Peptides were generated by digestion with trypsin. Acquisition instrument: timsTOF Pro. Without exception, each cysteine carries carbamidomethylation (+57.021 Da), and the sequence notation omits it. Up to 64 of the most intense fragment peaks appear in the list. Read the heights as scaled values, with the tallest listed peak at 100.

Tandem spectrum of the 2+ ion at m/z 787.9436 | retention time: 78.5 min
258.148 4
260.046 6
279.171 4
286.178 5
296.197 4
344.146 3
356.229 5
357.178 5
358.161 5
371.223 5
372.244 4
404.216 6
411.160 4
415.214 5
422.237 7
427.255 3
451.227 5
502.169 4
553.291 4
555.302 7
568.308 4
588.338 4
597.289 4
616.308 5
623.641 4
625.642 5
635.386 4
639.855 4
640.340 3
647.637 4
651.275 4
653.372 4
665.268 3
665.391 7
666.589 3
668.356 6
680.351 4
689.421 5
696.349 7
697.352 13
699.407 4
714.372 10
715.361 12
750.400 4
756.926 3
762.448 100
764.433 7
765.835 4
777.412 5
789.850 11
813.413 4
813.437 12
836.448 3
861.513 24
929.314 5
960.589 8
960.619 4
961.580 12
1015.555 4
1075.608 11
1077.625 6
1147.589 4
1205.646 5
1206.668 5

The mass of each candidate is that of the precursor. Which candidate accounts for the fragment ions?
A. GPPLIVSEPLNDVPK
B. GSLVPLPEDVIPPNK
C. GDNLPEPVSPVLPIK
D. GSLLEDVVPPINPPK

D, which is GSLLEDVVPPINPPK. Matching the b and y ions to the spectrum gives 0 for A, 1 for B, 0 for C and 9 for D.

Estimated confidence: 99%
Peak identities: 258.148 -> b3; 296.197 -> int(VVP); 344.146 -> int(EDV); 358.161 -> int(LED); 371.223 -> b4; 422.237 -> int(PPIN); 597.289 -> b6-H2O; 665.391 -> y6; 696.349 -> b7-H2O; 714.372 -> b7; 762.448 -> y7; 813.437 -> b8; 861.513 -> y8; 960.589 -> y9; 1075.608 -> y10